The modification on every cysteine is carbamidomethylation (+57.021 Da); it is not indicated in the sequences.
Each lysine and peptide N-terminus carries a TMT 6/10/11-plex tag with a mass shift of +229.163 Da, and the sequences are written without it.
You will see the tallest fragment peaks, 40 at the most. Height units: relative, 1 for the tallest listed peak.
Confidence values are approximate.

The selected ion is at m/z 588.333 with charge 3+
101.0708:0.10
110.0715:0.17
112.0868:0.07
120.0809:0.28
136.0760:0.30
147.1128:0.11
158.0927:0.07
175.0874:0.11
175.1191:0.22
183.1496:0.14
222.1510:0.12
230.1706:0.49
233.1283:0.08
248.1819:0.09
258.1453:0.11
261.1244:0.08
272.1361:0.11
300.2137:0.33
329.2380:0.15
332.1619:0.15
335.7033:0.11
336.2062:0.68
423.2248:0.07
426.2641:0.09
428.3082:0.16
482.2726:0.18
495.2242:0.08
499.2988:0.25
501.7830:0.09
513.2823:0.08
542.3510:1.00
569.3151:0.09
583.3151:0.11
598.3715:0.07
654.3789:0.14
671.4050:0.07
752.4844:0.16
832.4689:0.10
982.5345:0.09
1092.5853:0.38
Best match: GRLDPYAYVPLNR
Confidence in the match: high
PTMs: only the fixed ones; Calculated mass: 1761.9729 Da; Intensity explained: 54%; Backbone bonds with an ion: 7 of 12; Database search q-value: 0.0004; From protein: RRP12-like protein (Rrp12, Q6P5B0); Position in protein: 1243-1255; Protein's organism: Mus musculus; Neutral mass: 1761.977 Da; Stretches of unproven order: G1-R2, L3-D4, P5-Y6, P10-N12
Assigned peaks: {"y1": 175.1191, "y4": 499.2988, "y5": 598.3715, "y7": 832.4689, "y9": 1092.5853, "b2 2+": 222.1510, "b4": 671.4050, "b4 2+": 336.2062, "b7 2+": 501.7830, "b8 2+": 583.3151, "y1-NH3": 158.0927, "y2-NH3": 272.1361, "y4-NH3": 482.2726, "b2-NH3": 426.2641, "b4-NH3": 654.3789, "int. PY-CO": 233.1283, "int. PY": 261.1244, "int. PYA": 332.1619, "int. PYAY": 495.2242, "Imm-R-NH3": 112.0868, "Imm-Y": 136.0760, "whole tag": 230.1706}

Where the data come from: The analysed material came from Mus musculus. Experimental condition: strain: C3H/10T1/2; material: cell lysate; extract: 4xS1m aptamer RNA pulldown, RNase A eluate. Enzymatic digestion was performed using trypsin. Mass spectrometer: LTQ Orbitrap Elite. Fragmentation method: HCD.